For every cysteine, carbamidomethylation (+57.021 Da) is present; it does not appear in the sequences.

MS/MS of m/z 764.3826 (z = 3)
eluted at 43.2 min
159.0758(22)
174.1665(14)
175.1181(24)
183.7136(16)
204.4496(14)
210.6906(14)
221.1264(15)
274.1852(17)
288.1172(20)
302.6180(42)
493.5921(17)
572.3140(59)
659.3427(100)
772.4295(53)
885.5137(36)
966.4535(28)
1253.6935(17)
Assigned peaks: 175.1181: y1, 572.3140: y6, 659.3427: y7, 772.4295: y8, 885.5137: y9, 159.0758: b2, 288.1172: b3
Hits:
#1 TGEAM[Oxidation]AM[Oxidation]GEKPSLALISPAASAR - highly likely
Elemental formula: C95H163N27O34S2; Calculated monoisotopic mass: 2290.1297 Da; Matched intensity: 62%; Bond coverage: 7 of 22; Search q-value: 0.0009; Organism: Aspergillus brasiliensis; Residues the ladder does not order: T1-G2, A4-A14, P18-A22

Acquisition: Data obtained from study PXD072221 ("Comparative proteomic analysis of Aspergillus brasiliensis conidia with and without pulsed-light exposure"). The sample was obtained from Aspergillus brasiliensis CBS 101740. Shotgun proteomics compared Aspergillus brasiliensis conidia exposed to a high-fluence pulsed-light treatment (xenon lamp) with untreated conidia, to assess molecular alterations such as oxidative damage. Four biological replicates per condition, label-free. Experimental condition: strain: CBS 101740; material: conidia; treatment: untreated control; dose: 0 J/cm2. The digest was prepared with trypsin. Analysis was carried out on Q Exactive HF.